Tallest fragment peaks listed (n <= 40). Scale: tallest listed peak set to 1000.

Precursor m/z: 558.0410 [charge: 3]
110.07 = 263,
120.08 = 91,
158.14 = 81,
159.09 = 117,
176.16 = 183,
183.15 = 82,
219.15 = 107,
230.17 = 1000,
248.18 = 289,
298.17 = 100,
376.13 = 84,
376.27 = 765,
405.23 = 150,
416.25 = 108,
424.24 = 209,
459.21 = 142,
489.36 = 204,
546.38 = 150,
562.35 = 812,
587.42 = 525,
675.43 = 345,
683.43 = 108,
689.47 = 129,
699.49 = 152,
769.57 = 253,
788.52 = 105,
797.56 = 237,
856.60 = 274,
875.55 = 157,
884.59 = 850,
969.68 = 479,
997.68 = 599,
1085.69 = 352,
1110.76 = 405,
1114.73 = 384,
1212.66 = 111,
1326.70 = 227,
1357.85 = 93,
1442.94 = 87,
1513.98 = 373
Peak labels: y1 at 376.27 | y2 at 562.35 | y3 at 675.43 | y4 at 788.52 | y5 at 875.55 | y7 at 1085.69 | b1 at 587.42 | b3 at 797.56 | b4 at 884.59 | b5 at 997.68 | b6 at 1110.76 | a3 at 769.57 | a4 at 856.60 | a5 at 969.68 | PLS internal at 298.17 | imm W at 159.09 | cleaved tag at 230.17
Likeliest peptide: (+229.16)-K(+229.16)PLSIIWK(+229.16) (confidence 99%)
Mods: a TMT 6/10/11-plex tag on the N-terminus, a TMT 6/10/11-plex tag on K1 and a TMT 6/10/11-plex tag on K8
Monoisotopic mass: 1671.1056 Da
Mass error: -2.6 ppm
Share of listed intensity explained: 66%
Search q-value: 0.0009
Neutral mass: 1671.101 Da
Order not fixed by the main ion series: P2-L3

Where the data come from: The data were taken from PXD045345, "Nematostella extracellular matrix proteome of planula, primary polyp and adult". Taxonomy: Nematostella vectensis. Recorded for this sample: material: decellularized mesoglea (extracellular matrix). Peptides were produced with trypsin as the protease. Data were collected on Q Exactive.